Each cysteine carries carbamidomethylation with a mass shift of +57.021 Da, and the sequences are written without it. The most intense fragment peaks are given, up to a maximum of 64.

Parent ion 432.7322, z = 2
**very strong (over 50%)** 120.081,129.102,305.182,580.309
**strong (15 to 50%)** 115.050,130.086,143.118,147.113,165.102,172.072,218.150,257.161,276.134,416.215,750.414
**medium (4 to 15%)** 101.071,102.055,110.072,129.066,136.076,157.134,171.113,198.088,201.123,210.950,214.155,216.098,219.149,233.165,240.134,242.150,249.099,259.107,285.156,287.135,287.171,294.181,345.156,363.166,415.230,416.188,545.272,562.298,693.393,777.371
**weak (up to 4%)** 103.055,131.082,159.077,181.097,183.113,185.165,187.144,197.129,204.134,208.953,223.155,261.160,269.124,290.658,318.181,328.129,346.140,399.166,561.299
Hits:
1. [+43.0058]-AGIFQSAK: 90%
Modified residues: carbamylation on the N-terminus | Formula: C38H61N11O12 | Calculated monoisotopic mass: 863.4501 Da | Mass error: -0.3 ppm | Explained intensity: 80% | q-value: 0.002 | From protein: Cytochrome c oxidase subunit 6C (Cox6c, Q9CPQ1) | Location: 69-76 | Observed mass: 863.450 Da | Order not fixed by the main ion series: F4-Q5
Marked peaks:
101.07: immonium Q
115.05: b(1)
120.08: immonium F
129.10: y(1)-H2O
130.09: y(1)-NH3
131.08: int. SA-CO
143.12: int. GI-CO
147.11: y(1)
159.08: int. SA
171.11: int. GI
172.07: b(2)
198.09: int. QS-H2O
201.12: y(2)-NH3
216.10: int. QS
218.15: y(2)
233.17: int. IF-CO
257.16: a(3)
261.16: int. IF
269.12: int. QSA-H2O
276.13: int. FQ
285.16: b(3)
287.14: int. QSA
287.17: y(3)-H2O
290.66: y(5)++
305.18: y(3)
318.18: int. GIF
345.16: int. FQS-H2O
363.17: int. FQS
415.23: y(4)-H2O
416.22: y(4)-NH3
562.30: y(5)-H2O
580.31: y(5)
693.39: y(6)
750.41: y(7)

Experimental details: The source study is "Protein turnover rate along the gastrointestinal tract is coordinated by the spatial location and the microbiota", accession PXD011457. Sampled organism(s): Mus musculus. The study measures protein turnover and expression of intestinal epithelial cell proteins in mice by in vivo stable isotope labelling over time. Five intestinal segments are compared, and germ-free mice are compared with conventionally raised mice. Recorded for this sample: fraction: SAX fraction pH 11. Protease: trypsin. Fragmented by HCD.